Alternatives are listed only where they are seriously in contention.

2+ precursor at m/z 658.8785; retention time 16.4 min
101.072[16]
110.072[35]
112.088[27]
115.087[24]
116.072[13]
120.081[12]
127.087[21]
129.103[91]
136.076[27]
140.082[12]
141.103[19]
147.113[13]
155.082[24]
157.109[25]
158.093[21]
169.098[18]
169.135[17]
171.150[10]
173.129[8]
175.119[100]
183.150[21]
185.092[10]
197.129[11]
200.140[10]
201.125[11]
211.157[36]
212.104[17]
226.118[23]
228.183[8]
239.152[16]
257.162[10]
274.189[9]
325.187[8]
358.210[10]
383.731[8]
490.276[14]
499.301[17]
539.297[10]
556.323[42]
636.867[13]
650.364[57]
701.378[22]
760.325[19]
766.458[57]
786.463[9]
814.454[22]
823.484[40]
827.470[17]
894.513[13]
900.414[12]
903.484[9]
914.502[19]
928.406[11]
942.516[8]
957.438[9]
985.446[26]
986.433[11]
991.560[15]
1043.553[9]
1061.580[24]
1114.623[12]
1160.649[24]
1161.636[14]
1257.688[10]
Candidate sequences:
#1 RVFSPNLQTVR | near certain, 99%
Modified residues: none | Chemical formula: C58H97N19O16 | Monoisotopic mass: 1315.7361 Da | Matched intensity: 37% | Bond coverage: 9 of 10 | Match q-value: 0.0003 | Protein's organism: Nitrospira moscoviensis | Measured neutral mass: 1315.742 Da | Residues the ladder does not order: P5-N6
Peak identities: 101.072: immonium Q, 112.088: immonium R-NH3, 120.081: immonium F, 157.109: y1-H2O, 158.093: y1-NH3, 175.119: y1, 228.183: a2, 239.152: b2-NH3, 257.162: y2-NH3, 274.189: y2, 325.187: int. PNL, 358.210: y3-NH3, 490.276: b4, 650.364: precursor-NH3++, 701.378: b6, 786.463: a7, 814.454: b7, 827.470: y7, 914.502: y8, 942.516: b8, 1043.553: b9, 1061.580: y9, 1160.649: y10

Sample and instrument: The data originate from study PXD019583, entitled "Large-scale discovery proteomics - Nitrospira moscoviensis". The sample analysed here came from Nitrospira moscoviensis. Recorded for this sample: strain: M-1; genome: NZ_CP011801.1; material: cells; medium: NOB mineral salts medium with nitrite; setting: membrane bioreactor, steady state; extract: membrane protein fraction (DDM solubilised). The proteins were cleaved with trypsin. Which instrument? Q Exactive.